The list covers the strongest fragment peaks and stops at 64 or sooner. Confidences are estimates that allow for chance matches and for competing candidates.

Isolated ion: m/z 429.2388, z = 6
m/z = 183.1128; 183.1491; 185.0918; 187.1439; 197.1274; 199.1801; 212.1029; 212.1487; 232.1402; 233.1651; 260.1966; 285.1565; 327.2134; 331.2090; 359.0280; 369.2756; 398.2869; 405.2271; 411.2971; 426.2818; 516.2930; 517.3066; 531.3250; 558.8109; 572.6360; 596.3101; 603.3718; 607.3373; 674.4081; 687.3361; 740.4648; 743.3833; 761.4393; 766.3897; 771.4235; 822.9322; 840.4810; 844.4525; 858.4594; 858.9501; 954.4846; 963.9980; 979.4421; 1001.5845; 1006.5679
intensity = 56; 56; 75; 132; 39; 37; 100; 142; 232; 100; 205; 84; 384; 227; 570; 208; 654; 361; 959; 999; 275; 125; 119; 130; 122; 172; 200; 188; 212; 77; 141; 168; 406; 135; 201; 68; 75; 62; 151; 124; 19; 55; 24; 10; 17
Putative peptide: SAGHGRDSDKRPPLGLAPGGLSLVGR
Reliability: 90%
Mods: none
Molecular formula: C109H184N38O34
Calculated mass: 2569.3837 Da
Precursor error: +2.1 ppm
Intensity explained: 11%
Cleavages seen: 7 of 25
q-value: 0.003
Order taken from the database: S1-G15, P18-G20, S22-L23, G25-R26
Explained peaks: 232.14 -> y2 | 331.21 -> y3 | 766.39 -> b15++ | 572.64 -> b17+++ | 531.33 -> y5 | 822.93 -> b16++ | 964.00 -> b20++
Probable second peptide in the scan: RIGVPSATEIIK [z=3] - 260.20 -> y2 | 327.21 -> b3 | 426.28 -> b4 | 603.37 -> y5 | 674.41 -> y6 | 761.44 -> y7

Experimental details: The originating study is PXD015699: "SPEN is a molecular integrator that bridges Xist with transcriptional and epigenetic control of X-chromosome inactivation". Origin (species): Mus musculus. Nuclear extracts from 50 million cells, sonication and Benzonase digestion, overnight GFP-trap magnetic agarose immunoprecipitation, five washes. Sample conditions: material: nuclear extract; extract: GFP-trap immunoprecipitate. Peptides were produced with trypsin as the protease. These are HCD spectra acquired on Q Exactive HF-X.